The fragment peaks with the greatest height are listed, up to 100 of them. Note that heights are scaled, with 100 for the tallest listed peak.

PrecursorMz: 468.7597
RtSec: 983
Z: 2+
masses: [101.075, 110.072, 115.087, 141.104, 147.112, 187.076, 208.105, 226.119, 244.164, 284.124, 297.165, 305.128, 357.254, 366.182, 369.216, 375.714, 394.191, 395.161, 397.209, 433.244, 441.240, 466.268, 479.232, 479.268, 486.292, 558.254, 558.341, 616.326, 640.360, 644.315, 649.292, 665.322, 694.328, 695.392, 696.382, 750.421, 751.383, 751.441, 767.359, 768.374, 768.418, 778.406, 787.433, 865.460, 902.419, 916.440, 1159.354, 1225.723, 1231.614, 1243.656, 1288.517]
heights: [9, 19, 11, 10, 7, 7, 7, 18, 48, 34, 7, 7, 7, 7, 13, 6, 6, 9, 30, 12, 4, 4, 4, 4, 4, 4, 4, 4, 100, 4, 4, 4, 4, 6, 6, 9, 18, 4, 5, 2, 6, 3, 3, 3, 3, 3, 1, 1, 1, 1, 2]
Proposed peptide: APQPGELPK
Assignment confidence: confident
Competing matches: n/a
Modified residues: none; Theoretical neutral mass: 935.5076 Da; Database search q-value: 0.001; Taxon: Oryctolagus cuniculus; Precursor neutral mass: 935.505 Da
Fragment assignments:
141.104 a2
147.112 y1
226.119 internal PQ
244.164 y2
284.124 internal PGE
357.254 y3
375.714 y7-H2O++
397.209 internal PGEL
433.244 y8++
486.292 y4
640.360 y6
750.421 y7-H2O
751.383 y7-NH3
768.418 y7

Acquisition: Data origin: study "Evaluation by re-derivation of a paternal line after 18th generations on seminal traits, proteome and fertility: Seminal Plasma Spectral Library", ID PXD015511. The sample is from Oryctolagus cuniculus. Sample conditions: strain: paternal line R; material: seminal plasma; extract: 1D SDS-PAGE gel slices, in-gel trypsin digest. Digestion was done with trypsin. Instrument | TripleTOF 5600.